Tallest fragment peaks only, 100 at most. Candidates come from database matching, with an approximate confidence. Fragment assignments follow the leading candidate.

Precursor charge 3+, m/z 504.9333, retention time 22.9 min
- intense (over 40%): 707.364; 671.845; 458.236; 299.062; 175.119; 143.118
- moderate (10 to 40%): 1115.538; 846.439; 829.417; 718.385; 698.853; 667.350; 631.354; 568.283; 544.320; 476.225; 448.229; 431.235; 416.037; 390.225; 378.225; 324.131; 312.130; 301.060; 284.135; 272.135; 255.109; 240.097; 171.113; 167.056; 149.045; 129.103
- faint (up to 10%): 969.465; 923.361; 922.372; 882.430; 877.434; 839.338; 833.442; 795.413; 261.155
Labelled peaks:
mz,ion
143.118,a_2
171.113,b_2
175.119,y_1
431.235,y_3
448.229,y_12^3+
544.320,y_4
631.354,y_5
667.350,b_7
671.845,y_12^2+
698.853,y_13-NH3^2+
707.364,y_13^2+
718.385,y_6
795.413,b_8
829.417,y_7-NH3
846.439,y_7
882.430,b_9
969.465,b_10
1115.538,y_10
Likeliest peptide: VAARPGDQSSLQQR
Conf.: confident
PTMs: none
Elemental formula: C61H105N23O22
Precursor mass error: -1.6 ppm
Matched intensity: 52%
Residues the ladder does not order: A3-R4, P5-D7

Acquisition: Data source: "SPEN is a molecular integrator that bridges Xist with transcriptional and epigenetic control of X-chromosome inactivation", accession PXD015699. Sample species: Mus musculus. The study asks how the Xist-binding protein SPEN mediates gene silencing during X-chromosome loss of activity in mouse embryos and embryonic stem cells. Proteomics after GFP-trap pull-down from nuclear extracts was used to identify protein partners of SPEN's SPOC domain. Sample details: material: nuclear extract; extract: GFP-trap immunoprecipitate. The proteins had been digested by trypsin. Acquisition: HCD on Q Exactive HF-X.